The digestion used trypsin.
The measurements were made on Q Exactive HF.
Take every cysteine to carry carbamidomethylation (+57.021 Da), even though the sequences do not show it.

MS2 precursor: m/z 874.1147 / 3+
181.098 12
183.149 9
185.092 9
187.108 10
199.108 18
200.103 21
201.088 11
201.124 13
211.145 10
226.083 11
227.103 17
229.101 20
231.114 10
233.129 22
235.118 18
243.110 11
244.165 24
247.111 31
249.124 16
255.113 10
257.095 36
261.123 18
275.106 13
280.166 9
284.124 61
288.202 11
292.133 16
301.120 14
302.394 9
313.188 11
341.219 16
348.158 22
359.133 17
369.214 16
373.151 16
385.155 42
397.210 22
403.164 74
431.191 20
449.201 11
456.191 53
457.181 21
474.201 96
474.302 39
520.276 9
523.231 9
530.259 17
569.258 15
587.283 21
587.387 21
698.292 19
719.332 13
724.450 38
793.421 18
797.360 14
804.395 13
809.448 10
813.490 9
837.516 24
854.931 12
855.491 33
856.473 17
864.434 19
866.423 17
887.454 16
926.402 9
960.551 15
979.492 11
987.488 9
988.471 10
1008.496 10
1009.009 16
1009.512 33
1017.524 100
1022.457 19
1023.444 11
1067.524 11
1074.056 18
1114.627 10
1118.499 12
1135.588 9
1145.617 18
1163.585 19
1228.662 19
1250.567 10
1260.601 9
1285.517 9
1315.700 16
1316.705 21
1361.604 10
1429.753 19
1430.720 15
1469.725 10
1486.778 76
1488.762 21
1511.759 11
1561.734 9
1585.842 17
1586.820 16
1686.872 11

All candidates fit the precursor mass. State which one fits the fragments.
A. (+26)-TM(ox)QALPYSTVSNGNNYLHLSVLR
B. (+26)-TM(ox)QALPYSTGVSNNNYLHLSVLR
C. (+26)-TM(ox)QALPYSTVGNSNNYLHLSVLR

C
The counts of b and y ions that match are 18 for A, 18 for B and 20 for C.

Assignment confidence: probable
Ions assigned: 288.202 [y2], 474.302 [y4], 587.387 [y5], 724.450 [y6], 837.516 [y7], 1114.627 [y9], 1228.662 [y10], 1315.700 [y11], 1429.753 [y12], 1486.778 [y13], 1585.842 [y14], 793.421 [y14(2+)], 1686.872 [y15], 887.454 [y16(2+)], 1017.524 [y18(2+)], 1074.056 [y19(2+)], 275.106 [b2], 403.164 [b3], 474.201 [b4], 587.283 [b5], 1469.725 [y13-NH3], 1009.009 [y18-NH3(2+)], 257.095 [b2-H2O], 385.155 [b3-H2O], 456.191 [b4-H2O], 457.181 [b4-NH3], 247.111 [a2], 183.149 [LP-CO internal], 187.108 [SV internal], 200.103 [QA internal], 201.124 [TV internal], 211.145 [LP internal], 233.129 [PY-CO internal], 261.123 [PY internal], 313.188 [QAL internal], 449.201 [PYST internal], 1009.512 [y18-NH3(2+) isotope], 1316.705 [y11 isotope]